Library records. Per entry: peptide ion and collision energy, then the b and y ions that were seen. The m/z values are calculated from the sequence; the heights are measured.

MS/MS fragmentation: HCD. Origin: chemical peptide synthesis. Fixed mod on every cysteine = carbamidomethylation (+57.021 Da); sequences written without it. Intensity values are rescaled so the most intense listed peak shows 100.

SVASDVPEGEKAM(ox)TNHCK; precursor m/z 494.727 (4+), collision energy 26
[147.11, 1] = y1
[187.11, 21] = b2
[258.14, 4] = b3
[307.14, 2] = y2
[345.18, 14] = b4
[397.85, 1] = y10(3+)
[444.20, 1] = y3
[460.20, 2] = b5
[473.21, 32] = y12(3+)
[506.23, 3] = y13(3+)
[559.27, 1] = b6
[573.59, 2] = y15(3+)
[596.27, 7] = y10(2+)
[597.27, 6] = y16(3+)
[659.29, 1] = y5
[659.30, 1] = b13(2+)
[660.79, 6] = y11(2+)
[709.31, 100] = y12(2+)
[709.83, 63] = b14(2+)
[758.85, 5] = y13(2+)
[816.36, 9] = y14(2+)
[859.88, 3] = y15(2+)
[877.37, 1] = y7

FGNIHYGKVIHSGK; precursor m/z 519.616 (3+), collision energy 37
[147.11, 36] = y1
[204.13, 32] = y2
[205.10, 43] = b2
[214.62, 8] = y4(2+)
[271.16, 6] = y5(2+)
[291.17, 100] = y3
[319.14, 43] = b3
[320.69, 4] = y6(2+)
[413.25, 4] = y8(2+)
[428.23, 93] = y4
[432.22, 6] = b4
[459.24, 9] = b8(2+)
[494.78, 16] = y9(2+)
[508.77, 27] = b9(2+)
[541.31, 53] = y5
[563.31, 68] = y10(2+)
[565.31, 4] = b10(2+)
[569.28, 15] = b5
[619.85, 10] = y11(2+)
[640.38, 31] = y6
[676.88, 7] = y12(2+)
[705.39, 52] = y13(2+)
[768.47, 11] = y7
[789.37, 3] = b7
[825.49, 56] = y8
[917.46, 5] = b8
[988.56, 58] = y9
[1016.53, 9] = b9
[1125.62, 15] = y10
[1129.62, 4] = b10

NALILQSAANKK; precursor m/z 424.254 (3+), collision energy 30
[147.11, 11] = y1
[186.09, 35] = b2
[230.65, 5] = y4(2+)
[266.17, 3] = y5(2+)
[275.21, 9] = y2
[299.17, 34] = b3
[309.68, 8] = y6(2+)
[373.71, 15] = y7(2+)
[389.25, 16] = y3
[412.26, 16] = b4
[430.25, 58] = y8(2+)
[460.29, 32] = y4
[486.80, 52] = y9(2+)
[525.34, 2] = b5
[531.32, 29] = y5
[543.34, 15] = y10(2+)
[578.86, 5] = y11(2+)
[618.36, 100] = y6
[746.42, 46] = y7
[859.50, 52] = y8
[972.58, 5] = y9

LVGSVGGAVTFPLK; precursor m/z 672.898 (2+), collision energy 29
[147.11, 5] = y1
[213.16, 59] = b2
[260.20, 2] = y2
[270.18, 16] = b3
[357.21, 18] = b4
[357.25, 34] = y3
[445.26, 1] = y9(2+)
[456.28, 7] = b5
[494.79, 4] = y10(2+)
[504.32, 12] = y4
[513.30, 2] = b6
[538.31, 1] = y11(2+)
[566.82, 3] = y12(2+)
[570.32, 1] = b7
[605.37, 14] = y5
[616.36, 7] = y13(2+)
[641.36, 1] = b8
[704.43, 11] = y6
[740.43, 1] = b9
[775.47, 6] = y7
[832.49, 22] = y8
[841.48, 1] = b10
[889.51, 100] = y9
[988.58, 25] = y10
[1075.61, 10] = y11
[1132.64, 87] = y12
[1231.70, 3] = y13

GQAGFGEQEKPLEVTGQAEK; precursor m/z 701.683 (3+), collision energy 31
[147.11, 11] = y1
[186.09, 100] = b2
[257.12, 25] = b3
[276.16, 5] = y2
[314.15, 6] = b4
[317.16, 2] = y6(2+)
[347.19, 11] = y3
[366.70, 1] = y7(2+)
[461.21, 5] = b5
[475.25, 2] = y4
[532.27, 16] = y5
[536.29, 12] = y10(2+)
[600.34, 7] = y11(2+)
[633.32, 24] = y6
[647.28, 1] = b7
[664.86, 3] = y12(2+)
[728.89, 8] = y13(2+)
[732.39, 14] = y7
[786.39, 2] = b15(2+)
[793.41, 6] = y14(2+)
[821.92, 49] = y15(2+)
[861.43, 12] = y8
[895.45, 19] = y16(2+)
[904.38, 1] = b9
[923.96, 54] = y17(2+)
[959.48, 83] = y18(2+)
[974.52, 6] = y9
[1071.57, 46] = y10
[1199.66, 6] = y11
[1328.71, 4] = y12
[1456.76, 2] = y13
[1571.77, 2] = b15

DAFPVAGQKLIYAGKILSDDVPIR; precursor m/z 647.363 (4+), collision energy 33
[175.12, 21] = y1
[187.07, 57] = b2
[193.13, 7] = y3(2+)
[288.20, 5] = y2
[334.14, 24] = b3
[385.26, 59] = y3
[431.19, 5] = b4
[457.74, 2] = b9(2+)
[457.75, 2] = y8(2+)
[484.32, 68] = y4
[514.28, 5] = b10(2+)
[514.29, 5] = y9(2+)
[530.26, 3] = b5
[578.34, 11] = y10(2+)
[599.35, 28] = y5
[606.85, 19] = y11(2+)
[642.37, 17] = y12(2+)
[662.72, 10] = y18(3+)
[686.40, 38] = y19(3+)
[714.38, 24] = y6
[716.39, 2] = b14(2+)
[719.42, 27] = y20(3+)
[723.90, 49] = y13(2+)
[751.77, 100] = y21(3+)
[780.43, 23] = b15(2+)
[780.44, 23] = y14(2+)
[800.79, 12] = y22(3+)
[801.41, 90] = y7
[836.97, 15] = b16(2+)
[836.99, 15] = y15(2+)
[901.03, 8] = y16(2+)
[914.49, 86] = y8
[993.57, 12] = y18(2+)
[1027.56, 46] = b10
[1027.58, 46] = y9
[1029.09, 29] = y19(2+)
[1078.63, 8] = y20(2+)
[1155.67, 2] = y10
[1212.69, 9] = y11
[1283.73, 5] = y12